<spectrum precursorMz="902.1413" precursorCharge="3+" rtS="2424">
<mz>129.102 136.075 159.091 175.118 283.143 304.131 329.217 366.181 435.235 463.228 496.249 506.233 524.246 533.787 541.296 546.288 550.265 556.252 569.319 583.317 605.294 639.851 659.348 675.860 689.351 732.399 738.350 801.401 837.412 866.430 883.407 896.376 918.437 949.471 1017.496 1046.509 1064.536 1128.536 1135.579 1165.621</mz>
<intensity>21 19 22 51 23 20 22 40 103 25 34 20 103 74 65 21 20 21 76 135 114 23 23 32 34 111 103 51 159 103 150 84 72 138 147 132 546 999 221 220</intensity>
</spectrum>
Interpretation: SKIPEHVFQVINALPTSTHPM[Oxidation]TQL (90%)
PTMs: oxidation on M21 | Elemental formula: C121H194N32O36S | Peptide ends: one end was not made by the enzyme | Order not fixed by the main ion series: S1-I3, P4-Q9, N12-A13, P15-H19, P20-L24
Annotated peaks:
1128.536: y10
1064.536: y10-CH4SO
1165.621: b10
583.317: b10²⁺
605.294: y5
732.399: b13²⁺
738.350: int(PEHVFQ)
524.246: int(PTSTH)
866.430: y8-CH4SO
533.787: b9²⁺
541.296: y5-CH4SO
463.228: int(PEHV)
639.851: b11²⁺
329.217: b3
556.252: y10-NH3²⁺

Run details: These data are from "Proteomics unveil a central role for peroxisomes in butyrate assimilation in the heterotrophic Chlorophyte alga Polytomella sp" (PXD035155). Material from Polytomella sp. SAG 198.80 was analysed. The sample: strain: SAG 198.80; material: cells; medium: HBP medium with butyrate (1 gC/L); time: exponential growth phase. Proteolytic enzyme: trypsin. Instrument | Q Exactive HF.